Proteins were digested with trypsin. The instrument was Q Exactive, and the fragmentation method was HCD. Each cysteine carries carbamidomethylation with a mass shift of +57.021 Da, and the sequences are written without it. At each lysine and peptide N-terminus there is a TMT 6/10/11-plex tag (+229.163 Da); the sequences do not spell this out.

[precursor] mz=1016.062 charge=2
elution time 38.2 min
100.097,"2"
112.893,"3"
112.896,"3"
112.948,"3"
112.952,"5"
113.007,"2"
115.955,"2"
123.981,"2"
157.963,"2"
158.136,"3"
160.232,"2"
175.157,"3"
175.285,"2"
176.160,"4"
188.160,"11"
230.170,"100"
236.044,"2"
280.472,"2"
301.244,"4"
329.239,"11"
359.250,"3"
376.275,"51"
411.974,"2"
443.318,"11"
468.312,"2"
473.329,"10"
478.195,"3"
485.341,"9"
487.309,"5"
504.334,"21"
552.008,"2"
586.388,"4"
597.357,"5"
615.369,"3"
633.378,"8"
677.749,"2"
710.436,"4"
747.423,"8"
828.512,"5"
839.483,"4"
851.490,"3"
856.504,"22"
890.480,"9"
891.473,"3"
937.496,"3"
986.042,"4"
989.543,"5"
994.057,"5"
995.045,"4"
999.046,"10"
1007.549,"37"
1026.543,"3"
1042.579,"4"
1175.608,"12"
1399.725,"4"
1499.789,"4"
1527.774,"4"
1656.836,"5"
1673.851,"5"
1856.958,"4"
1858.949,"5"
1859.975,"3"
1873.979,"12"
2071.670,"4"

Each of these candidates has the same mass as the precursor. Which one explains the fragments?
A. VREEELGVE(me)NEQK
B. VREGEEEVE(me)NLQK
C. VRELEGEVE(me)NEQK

Final answer: C, VRELEGEVE(me)NEQK. Matched ions (b and y): 10 for A, 5 for B and 12 for C.

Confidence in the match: very likely
Matched peaks: intact tag (230.17), y1 (376.28), prec-NH3 2+ (1007.55), b5 (856.50), y2 (504.33), y8 (1175.61), b1 (329.24), y5 (890.48), b2 (485.34), y3 (633.38), y4 (747.42), y2-NH3 (487.31), y6 (989.54), b3-NH3 (597.36), a5 (828.51), b5-NH3 (839.48), a11 (1499.79), a1 (301.24), y10-H2O (1399.73), b11 (1527.77), b4-NH3 (710.44), a3 (586.39), b7 (1042.58), y1-NH3 (359.25), y3-H2O (615.37), b2-NH3 (468.31)